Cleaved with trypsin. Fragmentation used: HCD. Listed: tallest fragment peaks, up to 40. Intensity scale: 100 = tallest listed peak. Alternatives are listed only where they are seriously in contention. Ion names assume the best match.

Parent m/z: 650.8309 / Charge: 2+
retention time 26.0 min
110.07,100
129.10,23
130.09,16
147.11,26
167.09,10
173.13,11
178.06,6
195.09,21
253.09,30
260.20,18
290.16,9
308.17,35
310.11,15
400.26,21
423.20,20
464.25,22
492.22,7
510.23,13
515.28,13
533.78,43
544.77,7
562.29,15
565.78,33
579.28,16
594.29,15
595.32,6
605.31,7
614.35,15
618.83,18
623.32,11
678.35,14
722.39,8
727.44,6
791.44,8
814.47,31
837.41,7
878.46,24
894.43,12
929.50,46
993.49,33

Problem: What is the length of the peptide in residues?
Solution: A total of 12 residues.

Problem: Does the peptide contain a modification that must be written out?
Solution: Yes, it carries oxidation on M10.

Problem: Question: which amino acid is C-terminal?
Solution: Residue: lysine (K).

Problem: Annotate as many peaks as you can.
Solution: 147.11 y1 | 260.20 y2 | 464.25 y4 | 579.28 y5 | 678.35 y6 | 791.44 y7 | 878.46 y8 | 993.49 y9 | 565.78 y10++ | 594.29 y11++ | 308.17 b3 | 423.20 b4 | 510.23 b5 | 623.32 b6 | 722.39 b7 | 837.41 b8 | 894.43 b9 | 129.10 y1-H2O | 130.09 y1-NH3 | 400.26 y4-CH4SO | 515.28 y5-CH4SO | 614.35 y6-CH4SO | 727.44 y7-CH4SO | 814.47 y8-CH4SO | 929.50 y9-CH4SO | 533.78 y10-CH4SO++ | 562.29 y11-CH4SO++ | 290.16 b3-H2O | 492.22 b5-H2O | 605.31 b6-H2O | 618.83 precursor-CH4SO++ | 167.09 int(GH-CO) | 195.09 int(GH) | 253.09 int(HD) | 310.11 int(GHD) | 110.07 immonium H

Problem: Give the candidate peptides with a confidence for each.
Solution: LGHDSLVDGM[+15.9949]LK
Confidence: 0.99

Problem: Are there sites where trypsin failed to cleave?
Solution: None were missed.

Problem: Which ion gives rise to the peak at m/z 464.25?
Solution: m/z 464.25, ion y4, the last 4 residues (GMLK), charge 1+.